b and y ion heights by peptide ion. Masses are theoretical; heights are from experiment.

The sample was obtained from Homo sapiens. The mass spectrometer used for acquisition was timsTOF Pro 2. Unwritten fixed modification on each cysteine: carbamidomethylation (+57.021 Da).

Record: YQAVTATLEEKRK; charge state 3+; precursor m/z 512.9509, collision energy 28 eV
292.129: 17 = b2+
363.166: 39 = b3+
431.309: 12 = y3+
452.267: 17 = y7++
487.785: 15 = y8++
538.309: 46 = y9++
560.352: 11 = y4+
587.843: 52 = y10++
623.362: 100 = y11++
687.391: 24 = y12++
689.394: 31 = y5+
802.478: 25 = y6+
903.526: 23 = y7+
974.563: 14 = y8+
1075.611: 24 = y9+
1174.679: 9 = y10+
1245.716: 5 = y11+

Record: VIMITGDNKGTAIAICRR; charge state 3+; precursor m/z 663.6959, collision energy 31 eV
344.200: 38 = b3+
491.251: 41 = y3+
558.332: 41 = b5+
716.378: 45 = y13++
766.902: 80 = y14++
823.444: 66 = y15++
888.964: 100 = y16++
945.506: 45 = y17++

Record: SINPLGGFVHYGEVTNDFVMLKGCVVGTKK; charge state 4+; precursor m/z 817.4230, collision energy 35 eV
315.166: 45 = b3+
412.219: 95 = b4+
545.326: 100 = y10++
610.846: 69 = y11++
660.381: 75 = y12++
733.915: 48 = y13++
786.414: 87 = b8+
898.974: 82 = y16++
948.508: 53 = y17++
1123.071: 87 = y20++
1191.601: 51 = y21++
1220.685: 20 = y11+

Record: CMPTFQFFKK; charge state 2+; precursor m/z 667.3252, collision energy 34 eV
275.208: 43 = y2+
389.131: 33 = b3+
422.276: 66 = y3+
490.179: 46 = b4+
569.345: 29 = y4+
697.403: 94 = y5+
765.306: 38 = b6+
844.472: 68 = y6+
945.519: 39 = y7+
1042.572: 100 = y8+
1173.613: 35 = y9+

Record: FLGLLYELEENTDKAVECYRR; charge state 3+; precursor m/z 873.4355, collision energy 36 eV
318.181: 61 = b3+
431.265: 39 = b4+
541.282: 64 = y8++
544.349: 61 = b5+
649.320: 100 = y10++
706.341: 58 = y11++
707.413: 57 = b6+
770.862: 34 = y12++
835.384: 57 = y13++
836.455: 38 = b7+
891.926: 69 = y14++
949.539: 44 = b8+
956.447: 88 = y15++
1037.979: 14 = y16++
1094.521: 24 = y17++
1179.573: 38 = y19++

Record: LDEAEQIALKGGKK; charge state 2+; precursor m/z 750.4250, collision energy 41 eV
229.118: 25 = b2+
358.161: 54 = b3+
429.198: 43 = b4+
517.346: 85 = y5+
558.241: 100 = b5+
630.430: 39 = y6+
686.299: 62 = b6+
701.467: 61 = y7+
799.383: 34 = b7+
814.551: 67 = y8+
870.420: 31 = b8+
942.609: 56 = y9+
983.504: 26 = b9+
1071.652: 44 = y10+
1142.689: 68 = y11+
1271.732: 19 = y12+

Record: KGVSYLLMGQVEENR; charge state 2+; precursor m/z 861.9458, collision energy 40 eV
535.287: 48 = b5+
547.247: 100 = y4+
648.372: 49 = b6+
831.396: 68 = y7+
962.436: 62 = y8+
1594.789: 52 = y14+